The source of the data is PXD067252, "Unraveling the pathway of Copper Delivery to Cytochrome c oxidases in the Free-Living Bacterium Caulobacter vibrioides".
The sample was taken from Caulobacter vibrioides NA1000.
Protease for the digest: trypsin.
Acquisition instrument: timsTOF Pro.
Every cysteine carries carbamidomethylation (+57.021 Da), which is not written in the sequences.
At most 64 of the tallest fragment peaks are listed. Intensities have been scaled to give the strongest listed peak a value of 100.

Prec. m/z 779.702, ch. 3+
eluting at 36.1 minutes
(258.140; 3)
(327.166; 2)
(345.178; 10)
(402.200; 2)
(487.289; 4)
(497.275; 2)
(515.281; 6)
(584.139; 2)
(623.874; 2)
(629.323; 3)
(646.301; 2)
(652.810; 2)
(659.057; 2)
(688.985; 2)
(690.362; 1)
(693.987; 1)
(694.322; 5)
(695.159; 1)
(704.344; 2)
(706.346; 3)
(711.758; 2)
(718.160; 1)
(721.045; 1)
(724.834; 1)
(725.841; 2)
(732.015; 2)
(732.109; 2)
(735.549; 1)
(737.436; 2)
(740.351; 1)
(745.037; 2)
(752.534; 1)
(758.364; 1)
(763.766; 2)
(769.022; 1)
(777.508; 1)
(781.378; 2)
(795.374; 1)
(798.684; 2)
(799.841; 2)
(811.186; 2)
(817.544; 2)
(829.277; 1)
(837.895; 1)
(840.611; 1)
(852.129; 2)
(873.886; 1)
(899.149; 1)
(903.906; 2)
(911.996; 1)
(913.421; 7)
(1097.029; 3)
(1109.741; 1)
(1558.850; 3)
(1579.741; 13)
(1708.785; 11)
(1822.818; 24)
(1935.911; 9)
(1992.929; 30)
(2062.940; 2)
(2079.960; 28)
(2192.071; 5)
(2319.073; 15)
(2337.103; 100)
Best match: SGLSGLNEGDQVAYELEEDRR
Estimated probability: 0.90
Other candidates: -
Elemental formula: C96H153N29O39 | Calculated mass: 2336.0880 Da | Explained intensity: 72% | Cleavages seen: 8 of 20 | From protein: Cold shock protein (cspC, D9HP82) | Residues: 37-57 | Order not shown by the fragments: S1-G2, G9-L16, E17-R21
Peak labels:
y(5): 704.344
y(13): 1579.741
y(14): 1708.785
y(15): 1822.818
y(16): 1935.911
y(17): 1992.929
y(18): 2079.960
y(19)^2: 1097.029
b(4): 345.178
b(5): 402.200
b(6): 515.281
b(7): 629.323
b(8): 758.364
y(13)-H2O^2: 781.378
y(18)-NH3: 2062.940
b(4)-H2O: 327.166
b(6)-H2O: 497.275
b(8)-H2O: 740.351
a(6): 487.289
precursor: 2337.103